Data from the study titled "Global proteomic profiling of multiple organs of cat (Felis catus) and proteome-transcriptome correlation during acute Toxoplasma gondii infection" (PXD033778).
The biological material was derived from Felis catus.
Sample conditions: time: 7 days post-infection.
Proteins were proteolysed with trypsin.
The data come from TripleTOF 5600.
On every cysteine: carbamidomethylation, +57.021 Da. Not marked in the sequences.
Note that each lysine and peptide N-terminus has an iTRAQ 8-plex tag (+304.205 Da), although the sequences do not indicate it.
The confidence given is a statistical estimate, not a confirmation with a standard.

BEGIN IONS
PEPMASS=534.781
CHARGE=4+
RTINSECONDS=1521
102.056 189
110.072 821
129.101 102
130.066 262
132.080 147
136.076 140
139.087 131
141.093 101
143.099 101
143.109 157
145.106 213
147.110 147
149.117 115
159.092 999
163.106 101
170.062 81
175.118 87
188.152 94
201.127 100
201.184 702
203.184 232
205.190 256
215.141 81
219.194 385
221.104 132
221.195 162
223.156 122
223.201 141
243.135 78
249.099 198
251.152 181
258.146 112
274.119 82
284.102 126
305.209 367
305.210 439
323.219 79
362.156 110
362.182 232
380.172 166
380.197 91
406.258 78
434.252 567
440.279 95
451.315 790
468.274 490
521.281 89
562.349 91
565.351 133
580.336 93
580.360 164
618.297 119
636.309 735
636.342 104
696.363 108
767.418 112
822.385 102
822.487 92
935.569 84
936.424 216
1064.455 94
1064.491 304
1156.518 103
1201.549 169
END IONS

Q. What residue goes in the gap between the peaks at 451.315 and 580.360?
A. Subtraction gives 129.045, which matches the residue mass of glutamate (E) (129.043).

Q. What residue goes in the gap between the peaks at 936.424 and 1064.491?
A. Observed difference: 128.067. Matching residue: glutamine (Q). Residue mass: 128.059.

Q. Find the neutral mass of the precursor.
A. First m/z − 1.00728, then × 4: 2135.095 Da.

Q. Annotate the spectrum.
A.
451.32,y1
580.36,y2
822.49,y4
935.57,y5
434.25,b1
521.28,b2
636.31,b3
822.39,b4
936.42,b5
1064.49,b6
1201.55,b7
562.35,y2-H2O
618.30,b3-H2O
406.26,a1
110.07,Imm-H
159.09,Imm-W
305.21,tag ion

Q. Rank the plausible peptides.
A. ESDWNQHLELEK (very high)